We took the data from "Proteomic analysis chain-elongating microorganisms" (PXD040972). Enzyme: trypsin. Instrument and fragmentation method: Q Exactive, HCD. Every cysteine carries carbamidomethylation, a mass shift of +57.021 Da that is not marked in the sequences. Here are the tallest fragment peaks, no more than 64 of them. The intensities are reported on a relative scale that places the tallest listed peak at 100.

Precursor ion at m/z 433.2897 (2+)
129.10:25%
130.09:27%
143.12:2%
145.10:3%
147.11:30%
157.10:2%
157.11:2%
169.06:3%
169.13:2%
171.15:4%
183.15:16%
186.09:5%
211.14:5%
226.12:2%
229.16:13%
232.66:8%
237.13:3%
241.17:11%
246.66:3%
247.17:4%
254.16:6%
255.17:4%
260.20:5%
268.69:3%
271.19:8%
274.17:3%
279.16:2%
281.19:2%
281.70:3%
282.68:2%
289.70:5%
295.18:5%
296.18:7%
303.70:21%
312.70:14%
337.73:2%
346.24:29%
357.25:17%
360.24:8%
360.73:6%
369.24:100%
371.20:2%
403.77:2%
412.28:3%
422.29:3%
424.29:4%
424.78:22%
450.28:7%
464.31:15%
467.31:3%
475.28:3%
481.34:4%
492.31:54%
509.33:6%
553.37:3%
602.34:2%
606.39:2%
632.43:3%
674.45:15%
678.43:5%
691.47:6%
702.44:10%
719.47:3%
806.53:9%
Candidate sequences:
- RRPVPIK (medium, 80%)
Measured neutral mass: 864.565 Da
Marked peaks:
129.10:25% y1-H2O
130.09:27% y1-NH3
143.12:2% ?
145.10:3% ?
147.11:30% y1
157.10:2% ?
157.11:2% ?
169.06:3% ?
169.13:2% ?
171.15:4% ?
183.15:16% ?
186.09:5% ?
211.14:5% ?
226.12:2% ?
229.16:13% ?
232.66:8% ?
237.13:3% ?
241.17:11% ?
246.66:3% b4-NH3^2+
247.17:4% ?
254.16:6% ?
255.17:4% b4^2+
260.20:5% y2
268.69:3% ?
271.19:8% ?
274.17:3% ?
279.16:2% ?
281.19:2% ?
281.70:3% ?
282.68:2% ?
289.70:5% ?
295.18:5% b5-NH3^2+
296.18:7% b2-NH3
303.70:21% b5^2+
312.70:14% ?
337.73:2% ?
346.24:29% ?
357.25:17% y3
360.24:8% b6^2+
360.73:6% ?
369.24:100% ?
371.20:2% ?
403.77:2% ?
412.28:3% ?
422.29:3% ?
424.29:4% precursor-H2O^2+
424.78:22% precursor-NH3^2+
450.28:7% RPVP internal
464.31:15% ?
467.31:3% ?
475.28:3% ?
481.34:4% a4
492.31:54% b4-NH3
509.33:6% b4
553.37:3% y5
602.34:2% ?
606.39:2% ?
632.43:3% ?
674.45:15% ?
678.43:5% ?
691.47:6% a6
702.44:10% b6-NH3
719.47:3% b6
806.53:9% ?